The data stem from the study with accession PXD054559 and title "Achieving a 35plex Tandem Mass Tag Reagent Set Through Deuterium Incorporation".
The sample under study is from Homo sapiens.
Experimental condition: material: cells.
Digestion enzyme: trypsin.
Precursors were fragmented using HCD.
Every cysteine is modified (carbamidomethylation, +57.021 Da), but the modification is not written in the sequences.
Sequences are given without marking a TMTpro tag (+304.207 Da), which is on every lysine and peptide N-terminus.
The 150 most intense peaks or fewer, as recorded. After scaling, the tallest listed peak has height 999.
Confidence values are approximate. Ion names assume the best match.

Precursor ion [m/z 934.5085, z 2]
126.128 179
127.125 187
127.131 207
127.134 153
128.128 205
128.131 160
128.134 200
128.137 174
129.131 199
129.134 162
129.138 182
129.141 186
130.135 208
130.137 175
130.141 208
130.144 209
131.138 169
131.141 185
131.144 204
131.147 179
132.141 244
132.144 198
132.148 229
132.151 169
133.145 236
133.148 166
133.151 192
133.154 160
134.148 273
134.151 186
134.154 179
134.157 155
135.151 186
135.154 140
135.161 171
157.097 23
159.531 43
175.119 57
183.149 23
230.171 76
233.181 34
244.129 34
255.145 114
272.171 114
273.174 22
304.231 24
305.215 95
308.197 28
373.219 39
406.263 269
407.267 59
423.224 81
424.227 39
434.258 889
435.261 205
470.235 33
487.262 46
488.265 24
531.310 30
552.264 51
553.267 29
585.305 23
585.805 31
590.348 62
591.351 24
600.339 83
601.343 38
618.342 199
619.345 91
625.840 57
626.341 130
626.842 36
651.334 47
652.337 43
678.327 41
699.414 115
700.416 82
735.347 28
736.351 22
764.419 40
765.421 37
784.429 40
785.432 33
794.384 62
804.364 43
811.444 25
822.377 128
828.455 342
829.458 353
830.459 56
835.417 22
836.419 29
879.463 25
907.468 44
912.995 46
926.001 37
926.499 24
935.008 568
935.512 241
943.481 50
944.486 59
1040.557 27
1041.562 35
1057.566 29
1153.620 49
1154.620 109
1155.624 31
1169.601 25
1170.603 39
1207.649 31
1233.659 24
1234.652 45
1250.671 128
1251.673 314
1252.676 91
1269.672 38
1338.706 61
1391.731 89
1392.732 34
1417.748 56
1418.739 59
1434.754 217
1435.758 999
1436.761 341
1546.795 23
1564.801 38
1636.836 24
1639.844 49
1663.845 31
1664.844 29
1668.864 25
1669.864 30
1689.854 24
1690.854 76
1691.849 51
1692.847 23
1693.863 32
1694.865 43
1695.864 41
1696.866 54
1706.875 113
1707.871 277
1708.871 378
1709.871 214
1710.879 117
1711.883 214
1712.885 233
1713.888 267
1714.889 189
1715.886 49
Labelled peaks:
- 175.119: y1
- 272.171: y2
- 373.219: y3
- 487.262: y4
- 699.414: y6
- 828.455: y7
- 943.481: y8
- 1153.620: y10
- 1250.671: y11
- 625.840: y11^2
- 1434.754: y13
- 434.258: b1
- 531.310: b2
- 618.342: b3
- 1040.557: b7
- 1169.601: b8
- 255.145: y2-NH3
- 470.235: y4-NH3
- 406.263: a1
- 590.348: a3
- 926.001: p-NH3^2
- 308.197: internal-PPI
- 423.224: internal-PPID
- 552.264: internal-PPIDE
- 651.334: internal-PPIDEV
- 305.215: tag ion
- 126.128: reporter
- 127.125: reporter
- 127.131: reporter
- 127.134: reporter
- 128.128: reporter
- 128.131: reporter
- 128.134: reporter
- 128.137: reporter
- 129.131: reporter
- 129.134: reporter
- 129.138: reporter
- 129.141: reporter
- 130.135: reporter
- 130.137: reporter
- 130.141: reporter
- 130.144: reporter
- 131.138: reporter
- 131.141: reporter
- 131.144: reporter
- 131.147: reporter
- 132.141: reporter
- 132.144: reporter
- 132.148: reporter
- 132.151: reporter
- 133.145: reporter
- 133.148: reporter
- 133.151: reporter
- 133.154: reporter
- 134.148: reporter
- 134.151: reporter
- 134.154: reporter
- 134.157: reporter
- 135.151: reporter
- 135.154: reporter
- 135.161: reporter
- 273.174: y2+i
- 407.267: a1+i
- 424.227: internal-PPID+i
- 435.261: b1+i
- 488.265: y4+i
- 553.267: internal-PPIDE+i
- 591.351: a3+i
- 619.345: b3+i
- 700.416: y6+i
- 829.458: y7+i
- 830.459: y7+2i
- 926.499: p-NH3^2+i
- 944.486: y8+i
Candidate: EPSPPIDEVINTPR
Conf.: secure
Other possibilities: none in contention
PTMs: only the fixed ones; Calculated mass: 1867.0012 Da; Precursor error: +0.7 ppm; Explained intensity: 60%; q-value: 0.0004; Protein: Importin subunit alpha-7 (KPNA6, O60684); Species: Homo sapiens; Observed mass: 1867.002 Da